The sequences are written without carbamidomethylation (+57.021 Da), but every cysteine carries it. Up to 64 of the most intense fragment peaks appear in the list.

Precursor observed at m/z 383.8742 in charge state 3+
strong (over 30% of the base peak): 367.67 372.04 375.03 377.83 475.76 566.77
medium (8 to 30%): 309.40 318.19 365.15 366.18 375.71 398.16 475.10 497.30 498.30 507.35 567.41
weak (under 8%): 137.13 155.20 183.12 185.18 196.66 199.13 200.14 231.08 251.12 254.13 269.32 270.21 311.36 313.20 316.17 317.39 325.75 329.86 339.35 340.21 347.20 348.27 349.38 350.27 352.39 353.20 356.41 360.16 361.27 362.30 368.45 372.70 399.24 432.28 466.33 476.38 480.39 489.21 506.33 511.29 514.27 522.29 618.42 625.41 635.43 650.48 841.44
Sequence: QASEVQDTK[Label:13C(6)15N(2)]K[Label:13C(6)15N(2)]
Est. probability: 99%
Elemental formula: C34[13C]12H80N10[15N]4O19; Mass error: -0.0 ppm; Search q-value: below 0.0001; Precursor neutral mass: 1148.601 Da
Identified fragments:
* 155.20 = y1
* 200.14 = b2
* 309.40 = y5-H2O++
* 318.19 = y5++
* 367.67 = y6++
* 377.83 = precursor-H2O+++
* 398.16 = b4-H2O
* 432.28 = y7++
* 475.76 = y8++
* 497.30 = b5-H2O
* 507.35 = y4
* 511.29 = y9++
* 635.43 = y5

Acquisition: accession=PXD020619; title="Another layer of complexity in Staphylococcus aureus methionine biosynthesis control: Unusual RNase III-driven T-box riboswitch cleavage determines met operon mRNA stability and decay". The sample comes from Staphylococcus aureus subsp. aureus str. Newman. The protein sample was treated with trypsin for digestion. The method of fragmentation was CID. Low-resolution MS/MS; allow 0.5 m/z on fragment masses.